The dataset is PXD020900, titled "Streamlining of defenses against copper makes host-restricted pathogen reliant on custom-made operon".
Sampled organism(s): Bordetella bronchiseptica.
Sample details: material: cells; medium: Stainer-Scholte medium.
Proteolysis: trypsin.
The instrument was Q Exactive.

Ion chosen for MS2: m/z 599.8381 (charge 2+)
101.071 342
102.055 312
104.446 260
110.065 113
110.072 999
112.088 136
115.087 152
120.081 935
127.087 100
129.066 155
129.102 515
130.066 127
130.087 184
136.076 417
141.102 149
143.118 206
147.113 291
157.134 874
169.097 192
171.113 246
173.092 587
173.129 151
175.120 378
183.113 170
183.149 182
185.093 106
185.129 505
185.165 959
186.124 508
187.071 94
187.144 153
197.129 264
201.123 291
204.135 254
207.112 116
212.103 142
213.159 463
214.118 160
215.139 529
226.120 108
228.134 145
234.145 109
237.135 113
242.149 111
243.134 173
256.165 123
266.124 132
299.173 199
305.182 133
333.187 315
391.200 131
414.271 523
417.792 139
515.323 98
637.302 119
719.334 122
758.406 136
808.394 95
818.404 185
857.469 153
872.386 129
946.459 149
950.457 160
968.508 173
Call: VLEVDQTPIGK
Estimated probability: 99%
Other contenders: none
Modified residues: none | Chemical formula: C53H91N13O18 | Calculated monoisotopic mass: 1197.6605 Da | Mass error: +1.0 ppm | Backbone bonds with an ion: 7 of 10 | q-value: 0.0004 | Source protein: UvrABC system protein A (uvrA_1, A0ABR4RAG9) | Residues: 1634-1644 | Organism: Bordetella bronchiseptica | Precursor neutral mass: 1197.662 Da
Peaks accounted for:
101.071 342 imm(Q)
102.055 312 imm(E)
104.446 260 ?
110.065 113 ?
110.072 999 ?
112.088 136 ?
115.087 152 ?
120.081 935 ?
127.087 100 ?
129.066 155 ?
129.102 515 y1-H2O
130.066 127 ?
130.087 184 y1-NH3
136.076 417 ?
141.102 149 ?
143.118 206 ?
147.113 291 y1
157.134 874 ?
169.097 192 ?
171.113 246 ?
173.092 587 ?
173.129 151 ?
175.120 378 ?
183.113 170 ?
183.149 182 ?
185.093 106 ?
185.129 505 ?
185.165 959 a2
186.124 508 y2-H2O
187.071 94 ?
187.144 153 ?
197.129 264 ?
201.123 291 ?
204.135 254 y2
207.112 116 ?
212.103 142 ?
213.159 463 b2
214.118 160 ?
215.139 529 ?
226.120 108 ?
228.134 145 ?
234.145 109 ?
237.135 113 ?
242.149 111 ?
243.134 173 ?
256.165 123 ?
266.124 132 ?
299.173 199 ?
305.182 133 ?
333.187 315 ?
391.200 131 ?
414.271 523 y4
417.792 139 ?
515.323 98 y5
637.302 119 ?
719.334 122 ?
758.406 136 y7
808.394 95 ?
818.404 185 ?
857.469 153 y8
872.386 129 ?
946.459 149 ?
950.457 160 ?
968.508 173 y9-H2O
Probable co-eluting peptide: ELTTVAVHQVEAADGTR/3 at m/z 599.64, with 175.120 y1 | 243.134 b2 | 333.187 y3 | 719.334 y7 | 818.404 y8 | 946.459 y9